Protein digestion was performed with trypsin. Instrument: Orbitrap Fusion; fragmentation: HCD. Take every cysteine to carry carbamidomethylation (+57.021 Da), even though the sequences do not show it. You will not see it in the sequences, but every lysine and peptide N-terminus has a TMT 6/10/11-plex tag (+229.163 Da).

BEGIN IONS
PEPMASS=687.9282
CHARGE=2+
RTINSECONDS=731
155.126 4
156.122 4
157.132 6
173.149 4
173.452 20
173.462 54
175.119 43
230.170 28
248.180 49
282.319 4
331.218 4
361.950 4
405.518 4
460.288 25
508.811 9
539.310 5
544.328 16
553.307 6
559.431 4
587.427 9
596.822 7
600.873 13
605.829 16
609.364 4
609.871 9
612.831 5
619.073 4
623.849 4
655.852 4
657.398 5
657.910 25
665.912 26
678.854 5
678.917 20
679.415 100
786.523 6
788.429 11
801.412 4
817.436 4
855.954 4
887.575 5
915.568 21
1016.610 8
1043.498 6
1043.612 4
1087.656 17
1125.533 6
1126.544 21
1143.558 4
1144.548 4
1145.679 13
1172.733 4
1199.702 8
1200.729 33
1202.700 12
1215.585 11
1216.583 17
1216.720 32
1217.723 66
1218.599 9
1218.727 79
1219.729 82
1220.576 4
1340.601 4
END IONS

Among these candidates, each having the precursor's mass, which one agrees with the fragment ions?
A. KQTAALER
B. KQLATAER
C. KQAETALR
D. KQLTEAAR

Best fit: C
In terms of matched b and y ions, the counts are 6 for A, 5 for B, 12 for C and 5 for D.

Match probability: 95%
Matched peaks:
- 679.415: p-NH3 2+
- 175.119: y1
- 1200.729: b7
- 230.170: intact tag
- 460.288: y4
- 915.568: b4
- 678.917: p-H2O 2+
- 1087.656: b6
- 544.328: b6 2+
- 600.873: b7 2+
- 788.429: y7
- 587.427: b1
- 508.811: b5 2+
- 1016.610: b5
- 786.523: b3
- 887.575: a4
- 1172.733: a7
- 559.431: a1